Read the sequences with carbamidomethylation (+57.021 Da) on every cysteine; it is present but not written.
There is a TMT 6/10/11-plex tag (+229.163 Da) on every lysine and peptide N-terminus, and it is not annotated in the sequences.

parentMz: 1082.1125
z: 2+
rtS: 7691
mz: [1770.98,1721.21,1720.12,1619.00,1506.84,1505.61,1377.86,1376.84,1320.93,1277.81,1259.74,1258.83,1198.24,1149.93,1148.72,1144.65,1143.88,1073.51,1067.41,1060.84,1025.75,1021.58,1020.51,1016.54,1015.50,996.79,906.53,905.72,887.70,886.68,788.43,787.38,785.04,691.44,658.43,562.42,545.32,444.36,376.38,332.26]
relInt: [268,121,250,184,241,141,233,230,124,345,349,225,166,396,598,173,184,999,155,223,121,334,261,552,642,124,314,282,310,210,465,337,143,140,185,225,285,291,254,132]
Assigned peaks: 376.38 y1 | 444.36 b2 | 545.32 b3 | 562.42 y3 | 658.43 b4 | 691.44 y4 | 787.38 b5 | 886.68 b6 | 887.70 y6-H2O | 905.72 y6 | 1015.50 b7 | 1020.51 y7 | 1073.51 precursor-H2O 2+ | 1143.88 b9 | 1148.72 y9 | 1258.83 b10 | 1277.81 y10 | 1376.84 y11 | 1377.86 y11 M+1 | 1505.61 y12 | 1619.00 y13 | 1720.12 y14 | 1721.21 y14 M+1
Candidate sequences: {"TITLEVEGADTIESVK": "99%"}
Modifications: only the fixed ones
Chemical formula: C89[13C]8H165N19[15N]2O33
Calculated monoisotopic mass: 2162.2088 Da
Backbone bonds with an ion: 11 of 15
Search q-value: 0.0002
From protein: Ubiquitin-60S ribosomal protein L40 (PAPYR_2168, A0ABQ8UVH7)
Location: 12-27
Organism: Paratrimastix pyriformis
Precursor neutral mass: 2162.210 Da
Order not fixed by the main ion series: T1-I2, G8-A9, T11-I12, S14-V15

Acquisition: The sample was obtained from Paratrimastix pyriformis. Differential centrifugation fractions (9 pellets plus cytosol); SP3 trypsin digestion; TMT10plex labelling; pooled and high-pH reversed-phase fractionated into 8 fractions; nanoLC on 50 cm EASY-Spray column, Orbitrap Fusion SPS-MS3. Sample details: material: cells; tmt channels: differential centrifugation subcellular fractions (LOPIT). Cleavage enzyme: trypsin. Which instrument and fragmentation? Orbitrap Fusion and CID. The fragment scans are low resolution (about ±0.5 m/z).